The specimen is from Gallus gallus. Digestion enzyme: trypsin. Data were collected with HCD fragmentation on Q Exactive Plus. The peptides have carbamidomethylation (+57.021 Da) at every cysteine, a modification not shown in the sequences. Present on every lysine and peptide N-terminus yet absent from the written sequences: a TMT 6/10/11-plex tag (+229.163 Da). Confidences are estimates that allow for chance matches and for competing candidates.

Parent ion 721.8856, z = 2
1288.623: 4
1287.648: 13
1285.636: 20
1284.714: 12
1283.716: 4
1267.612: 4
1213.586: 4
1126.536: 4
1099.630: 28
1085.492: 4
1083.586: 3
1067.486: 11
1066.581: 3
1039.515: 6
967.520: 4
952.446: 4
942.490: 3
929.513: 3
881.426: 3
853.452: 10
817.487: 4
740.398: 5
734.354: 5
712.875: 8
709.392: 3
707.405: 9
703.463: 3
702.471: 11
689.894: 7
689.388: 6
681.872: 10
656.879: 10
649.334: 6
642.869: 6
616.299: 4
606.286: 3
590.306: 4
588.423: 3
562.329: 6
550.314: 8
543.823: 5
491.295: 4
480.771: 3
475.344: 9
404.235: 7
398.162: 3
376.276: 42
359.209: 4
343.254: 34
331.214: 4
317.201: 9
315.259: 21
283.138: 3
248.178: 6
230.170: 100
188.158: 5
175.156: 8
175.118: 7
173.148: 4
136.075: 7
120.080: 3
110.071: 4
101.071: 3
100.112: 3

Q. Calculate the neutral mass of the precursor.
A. It comes to 1441.757 Da, via (m/z − 1.00728) × 2.

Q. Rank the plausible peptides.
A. SSWGSFADK
Confidence: 0.99

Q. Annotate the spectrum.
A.
230.170: cleaved tag
376.276: y1
1067.486: b8
853.452: y6
317.201: b1
712.875: parent-H2O++
404.235: b2
562.329: y3
1039.515: y7
734.354: b5
590.306: b3
491.295: y2
952.446: b7
881.426: b6
120.080: immonium F
709.392: y4

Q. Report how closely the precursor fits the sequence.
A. Error in ppm: -2.8 (calculated m/z 721.8876).

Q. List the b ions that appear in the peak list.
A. b1, b2, b3, b5, b6, b7 and b8.